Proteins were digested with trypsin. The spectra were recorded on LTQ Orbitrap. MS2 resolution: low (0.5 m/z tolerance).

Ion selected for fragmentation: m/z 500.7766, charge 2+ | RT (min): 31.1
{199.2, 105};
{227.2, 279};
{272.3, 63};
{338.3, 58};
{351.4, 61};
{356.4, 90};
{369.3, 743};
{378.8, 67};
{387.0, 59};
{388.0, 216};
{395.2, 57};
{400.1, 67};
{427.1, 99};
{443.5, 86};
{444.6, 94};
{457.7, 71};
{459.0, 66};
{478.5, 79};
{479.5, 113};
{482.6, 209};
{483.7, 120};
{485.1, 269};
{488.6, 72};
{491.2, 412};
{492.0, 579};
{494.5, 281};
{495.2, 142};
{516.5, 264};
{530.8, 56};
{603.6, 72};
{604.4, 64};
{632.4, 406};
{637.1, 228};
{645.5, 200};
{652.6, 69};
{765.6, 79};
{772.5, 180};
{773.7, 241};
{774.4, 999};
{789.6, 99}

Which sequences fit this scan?
ILEEFPPR (99%)

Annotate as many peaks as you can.
y2 (272.3); y3 (369.3); y4 (516.5); y5 (645.5); y6 (774.4); y6(2+) (388.0); y7(2+) (444.6); b2 (227.2); b3 (356.4); b4 (485.1); b5 (632.4); y3-H2O (351.4); b3-H2O (338.3); a2 (199.2); p-H2O(2+) (492.0)

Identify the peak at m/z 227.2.
You are looking at b2 at m/z 227.2, which corresponds to the first 2 residues (IL), charge 1+.